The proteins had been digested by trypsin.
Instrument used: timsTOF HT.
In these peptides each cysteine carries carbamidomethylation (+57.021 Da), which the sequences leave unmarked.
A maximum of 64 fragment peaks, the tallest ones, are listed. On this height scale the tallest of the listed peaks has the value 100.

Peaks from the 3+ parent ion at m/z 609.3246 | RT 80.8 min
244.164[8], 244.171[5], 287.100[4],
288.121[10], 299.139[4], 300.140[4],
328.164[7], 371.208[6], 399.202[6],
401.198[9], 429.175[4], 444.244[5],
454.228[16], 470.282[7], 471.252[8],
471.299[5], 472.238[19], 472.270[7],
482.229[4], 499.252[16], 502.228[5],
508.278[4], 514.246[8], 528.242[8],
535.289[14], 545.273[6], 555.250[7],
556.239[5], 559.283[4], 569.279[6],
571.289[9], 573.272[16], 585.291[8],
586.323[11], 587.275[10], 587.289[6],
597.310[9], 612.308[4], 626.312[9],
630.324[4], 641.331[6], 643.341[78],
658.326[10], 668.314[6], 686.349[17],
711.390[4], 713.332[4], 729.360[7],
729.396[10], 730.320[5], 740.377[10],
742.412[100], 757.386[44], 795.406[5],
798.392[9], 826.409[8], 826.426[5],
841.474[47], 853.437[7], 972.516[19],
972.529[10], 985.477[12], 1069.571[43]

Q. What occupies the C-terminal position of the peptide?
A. K, that is, lysine.

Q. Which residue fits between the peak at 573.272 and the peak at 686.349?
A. For a gap of 113.077, the match is leucine or isoleucine (L/I), with residue mass 113.084.

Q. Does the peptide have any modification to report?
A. Yes. On the peptide: deamidation on N3.

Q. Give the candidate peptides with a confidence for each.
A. {"WVN(deam)TAIAPMVVGDNLPK": "95%"}

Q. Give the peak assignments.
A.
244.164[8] y2+, 244.171[5] unknown, 287.100[4] internal-GDN,
288.121[10] internal-N(deam)TA, 299.139[4] unknown, 300.140[4] internal-APM,
328.164[7] unknown, 371.208[6] unknown, 399.202[6] unknown,
401.198[9] unknown, 429.175[4] unknown, 444.244[5] unknown,
454.228[16] unknown, 470.282[7] unknown, 471.252[8] unknown,
471.299[5] y4+, 472.238[19] unknown, 472.270[7] unknown,
482.229[4] unknown, 499.252[16] unknown, 502.228[5] b4+,
508.278[4] unknown, 514.246[8] unknown, 528.242[8] unknown,
535.289[14] y10++, 545.273[6] a5+, 555.250[7] b5-H2O+,
556.239[5] b5-NH3+, 559.283[4] unknown, 569.279[6] unknown,
571.289[9] unknown, 573.272[16] b5+, 585.291[8] unknown,
586.323[11] y5+, 587.275[10] unknown, 587.289[6] unknown,
597.310[9] unknown, 612.308[4] unknown, 626.312[9] y6-NH3+,
630.324[4] unknown, 641.331[6] unknown, 643.341[78] y6+,
658.326[10] unknown, 668.314[6] unknown, 686.349[17] b6+,
711.390[4] unknown, 713.332[4] unknown, 729.360[7] unknown,
729.396[10] a7+, 730.320[5] unknown, 740.377[10] unknown,
742.412[100] y7+, 757.386[44] b7+, 795.406[5] unknown,
798.392[9] unknown, 826.409[8] unknown, 826.426[5] unknown,
841.474[47] y8+, 853.437[7] unknown, 972.516[19] y9+,
972.529[10] unknown, 985.477[12] b9+, 1069.571[43] y10+

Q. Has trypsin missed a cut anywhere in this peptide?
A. Count: 0.

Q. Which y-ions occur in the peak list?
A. y2, y4, y5, y6, y7, y8, y9 and y10.